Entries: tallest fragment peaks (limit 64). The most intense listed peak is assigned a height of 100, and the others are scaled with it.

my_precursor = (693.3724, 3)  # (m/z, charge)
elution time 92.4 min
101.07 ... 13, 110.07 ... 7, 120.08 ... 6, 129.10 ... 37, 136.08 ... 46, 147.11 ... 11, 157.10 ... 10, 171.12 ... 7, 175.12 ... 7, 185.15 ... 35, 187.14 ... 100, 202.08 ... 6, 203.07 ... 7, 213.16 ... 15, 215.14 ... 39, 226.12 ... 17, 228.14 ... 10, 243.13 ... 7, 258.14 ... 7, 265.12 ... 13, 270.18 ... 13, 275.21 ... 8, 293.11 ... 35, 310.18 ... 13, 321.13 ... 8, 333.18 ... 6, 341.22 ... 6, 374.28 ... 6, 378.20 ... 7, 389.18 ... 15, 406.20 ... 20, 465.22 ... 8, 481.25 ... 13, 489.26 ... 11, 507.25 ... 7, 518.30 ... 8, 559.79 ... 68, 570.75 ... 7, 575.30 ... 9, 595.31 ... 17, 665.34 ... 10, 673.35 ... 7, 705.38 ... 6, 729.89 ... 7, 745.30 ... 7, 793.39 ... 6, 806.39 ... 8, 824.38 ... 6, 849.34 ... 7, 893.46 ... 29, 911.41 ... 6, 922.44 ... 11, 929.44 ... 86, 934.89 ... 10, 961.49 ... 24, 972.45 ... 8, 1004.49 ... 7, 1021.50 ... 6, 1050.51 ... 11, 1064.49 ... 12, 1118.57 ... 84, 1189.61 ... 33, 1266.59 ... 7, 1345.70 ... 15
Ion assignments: y(1) +K = 147.11, y(2) +K = 275.21, y(3) +V = 374.28, y(6) +TDD = 705.38, y(8) +ST = 893.46, y(10) +PQ = 1118.57, y(10)++ = 559.79, y(11) +A = 1189.61, y(11)++ = 595.31, y(13) +GV = 1345.70, y(13)++ = 673.35, y(14)++ +L = 729.89, b(2) +TL = 215.14, b(3) +Y = 378.20, b(4) +E = 507.25, y(9)-NH3 = 1004.49, a(2) = 187.14, internal GV = 157.10, internal EL = 243.13, internal YE-CO = 265.12, internal LGV = 270.18, internal YE = 293.11, internal LGVA = 341.22, internal LYE = 406.20, Q immonium = 101.07, Y immonium = 136.08
Sequences that fit:
1. TLYELLGVAPQSTTDDVKK	very strong
Modified residues: none; Elemental formula: C92H152N22O32; Calculated monoisotopic mass: 2077.0943 Da; Error: +0.5 ppm; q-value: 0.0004; Organism: Paramecium tetraurelia; Neutral mass: 2077.095 Da; Order not shown by the fragments: T1-L2, G7-V8, P10-Q11, S12-T13, T14-D16

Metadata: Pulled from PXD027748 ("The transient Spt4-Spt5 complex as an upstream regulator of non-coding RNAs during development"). The sample under study is from Paramecium tetraurelia. Conditions of this sample: material: whole-cell extract; time: beginning of sexual cycle (meiosis); medium: WGP medium, then starved; extract: anti-FLAG immunoprecipitate. The proteins were cleaved with trypsin. The instrument in this experiment was Q Exactive.